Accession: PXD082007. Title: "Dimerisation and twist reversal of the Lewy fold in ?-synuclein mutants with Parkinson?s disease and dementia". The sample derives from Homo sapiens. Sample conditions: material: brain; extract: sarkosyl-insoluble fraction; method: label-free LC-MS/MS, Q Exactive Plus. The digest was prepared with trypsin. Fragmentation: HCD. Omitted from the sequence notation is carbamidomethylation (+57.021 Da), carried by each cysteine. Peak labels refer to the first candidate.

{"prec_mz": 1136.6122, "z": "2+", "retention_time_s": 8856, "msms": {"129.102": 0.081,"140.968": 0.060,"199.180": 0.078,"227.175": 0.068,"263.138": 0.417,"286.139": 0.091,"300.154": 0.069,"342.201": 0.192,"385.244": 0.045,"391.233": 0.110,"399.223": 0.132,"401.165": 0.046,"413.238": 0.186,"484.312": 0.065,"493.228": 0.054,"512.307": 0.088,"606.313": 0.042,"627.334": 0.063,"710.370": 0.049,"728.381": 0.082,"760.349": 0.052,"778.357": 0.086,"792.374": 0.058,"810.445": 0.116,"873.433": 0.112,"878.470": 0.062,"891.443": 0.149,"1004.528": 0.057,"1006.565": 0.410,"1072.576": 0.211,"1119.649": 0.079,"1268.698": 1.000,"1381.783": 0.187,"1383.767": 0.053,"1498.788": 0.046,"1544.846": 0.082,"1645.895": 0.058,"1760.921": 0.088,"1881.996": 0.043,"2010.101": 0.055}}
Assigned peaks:
263.138  y2
391.233  y3
1072.576  y9
1268.698  y11
1381.783  y12
1544.846  y13
1645.895  y14
1760.921  y15
227.175  b2
342.201  b3
413.238  b4
512.307  b5
627.334  b6
728.381  b7
891.443  b8
1004.528  b9
1881.996  b17
2010.101  b18
710.370  b7-18
873.433  b8-18
199.180  a2
385.244  a4
484.312  a5
286.139  int DAV
300.154  int LDA
399.223  int LDAV
401.165  int DAVD
493.228  int DTYI
Putative peptide: LLDAVDTYIPVPARDLEKPF - 99%
Molecular formula: C106H166N24O31 | Theoretical neutral mass: 2271.2151 Da | Share of listed intensity explained: 77% | Backbone bonds with an ion: 11 of 19 | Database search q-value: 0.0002 | From protein: Elongation factor Tu, mitochondrial (TUFM, P49411) | Residues: 242-261 | Measured neutral mass: 2271.210 Da | Termini: one end was not made by the enzyme